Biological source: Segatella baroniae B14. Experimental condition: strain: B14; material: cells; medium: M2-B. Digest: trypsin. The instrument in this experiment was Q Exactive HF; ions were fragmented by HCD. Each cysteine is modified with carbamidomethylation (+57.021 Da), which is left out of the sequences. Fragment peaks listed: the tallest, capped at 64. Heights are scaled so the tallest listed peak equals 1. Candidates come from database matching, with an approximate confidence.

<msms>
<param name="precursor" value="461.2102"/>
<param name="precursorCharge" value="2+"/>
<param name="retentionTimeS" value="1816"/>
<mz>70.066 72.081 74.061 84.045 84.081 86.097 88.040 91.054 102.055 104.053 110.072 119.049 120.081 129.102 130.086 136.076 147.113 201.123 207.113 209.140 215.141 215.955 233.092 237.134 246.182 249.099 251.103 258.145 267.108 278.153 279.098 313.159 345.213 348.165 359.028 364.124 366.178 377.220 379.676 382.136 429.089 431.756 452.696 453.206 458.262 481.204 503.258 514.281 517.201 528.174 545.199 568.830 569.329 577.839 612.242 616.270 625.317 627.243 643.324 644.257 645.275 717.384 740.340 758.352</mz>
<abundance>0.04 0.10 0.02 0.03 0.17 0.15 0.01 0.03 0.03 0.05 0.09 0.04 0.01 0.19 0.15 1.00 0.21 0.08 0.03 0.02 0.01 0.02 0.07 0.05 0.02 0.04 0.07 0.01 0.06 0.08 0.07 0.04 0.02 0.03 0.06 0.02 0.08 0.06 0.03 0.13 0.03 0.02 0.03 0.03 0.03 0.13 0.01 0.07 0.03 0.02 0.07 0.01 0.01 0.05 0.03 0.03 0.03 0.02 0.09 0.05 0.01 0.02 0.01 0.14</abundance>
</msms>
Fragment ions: imm. V at 72.081, imm. E-H2O at 84.045, imm. K-NH3 at 84.081, imm. D at 88.040, imm. E at 102.055, imm. M at 104.053, imm. H at 110.072, y1-H2O at 129.102, y1-NH3 at 130.086, imm. Y at 136.076, y1 at 147.113, int HV-CO at 209.140, int HV at 237.134, int EH-H2O at 249.099, a2 at 251.103, int EH at 267.108, y2 at 278.153, b2 at 279.098, y5-H2O²⁺ at 313.159, int EHV-H2O at 348.165, int DEH-H2O at 364.124, int EHV at 366.178, y3 at 377.220, y6²⁺ at 379.676, int DEH at 382.136, parent-NH3²⁺ at 452.696, int DEHV at 481.204, y4 at 514.281, a4 at 517.201, b4 at 545.199, y5-H2O at 625.317, y5 at 643.324, y6-H2O at 740.340, y6 at 758.352
Assignment: YDEHVMK, high
Mods: none | Formula: C40H60N10O13S | Mass error: -0.4 ppm | Explained intensity: 78% | Protein match: Glucokinase (glcK, D8DZL8) | Location: 290-296 | Organism: Segatella baroniae | Neutral mass: 920.406 Da | Order not shown by the fragments: none